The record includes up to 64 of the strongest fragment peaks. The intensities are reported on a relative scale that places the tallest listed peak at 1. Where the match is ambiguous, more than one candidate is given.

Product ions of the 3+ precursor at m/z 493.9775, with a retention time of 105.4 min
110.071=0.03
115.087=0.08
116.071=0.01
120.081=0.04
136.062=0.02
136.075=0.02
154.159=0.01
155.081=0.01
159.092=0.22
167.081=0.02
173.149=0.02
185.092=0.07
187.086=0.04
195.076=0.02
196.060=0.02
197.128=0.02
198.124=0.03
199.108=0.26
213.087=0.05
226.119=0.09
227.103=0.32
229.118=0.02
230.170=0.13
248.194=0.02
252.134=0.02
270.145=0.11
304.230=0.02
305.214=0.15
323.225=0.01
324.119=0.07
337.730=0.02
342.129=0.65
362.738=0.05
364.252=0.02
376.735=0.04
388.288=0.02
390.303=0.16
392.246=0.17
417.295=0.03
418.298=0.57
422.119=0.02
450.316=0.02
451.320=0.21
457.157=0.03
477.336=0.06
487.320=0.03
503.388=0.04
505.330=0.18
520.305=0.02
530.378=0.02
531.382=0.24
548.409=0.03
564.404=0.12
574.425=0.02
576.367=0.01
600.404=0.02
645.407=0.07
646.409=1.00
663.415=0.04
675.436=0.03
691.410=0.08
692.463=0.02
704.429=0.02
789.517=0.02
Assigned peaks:
- y1, 451.320
- y2, 564.404
- y5, 789.517
- b2, 505.330
- b3, 691.410
- b2-H2O, 487.320
- a2, 477.336
- a3, 663.415
- W immonium, 159.092
- cleaved tag, 305.214
Top candidate: (tmtpro)-VTWAPGLK(tmtpro) (confidence 0.85)
Modifications: a TMTpro tag on the N-terminus and a TMTpro tag on K8
Mass error: +0.0 ppm
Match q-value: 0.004
From protein: Integrator complex assembly factor WDR73 (WDR73, Q6P4I2)
Protein's organism: Homo sapiens
Order not shown by the fragments: V1-T2, A4-G6

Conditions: Derived from Homo sapiens. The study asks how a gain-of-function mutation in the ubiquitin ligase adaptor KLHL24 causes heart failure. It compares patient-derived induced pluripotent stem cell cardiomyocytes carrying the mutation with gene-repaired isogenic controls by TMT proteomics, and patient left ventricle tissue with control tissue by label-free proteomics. The protease used was trypsin. Instrument and fragmentation method: Orbitrap Exploris 480, HCD.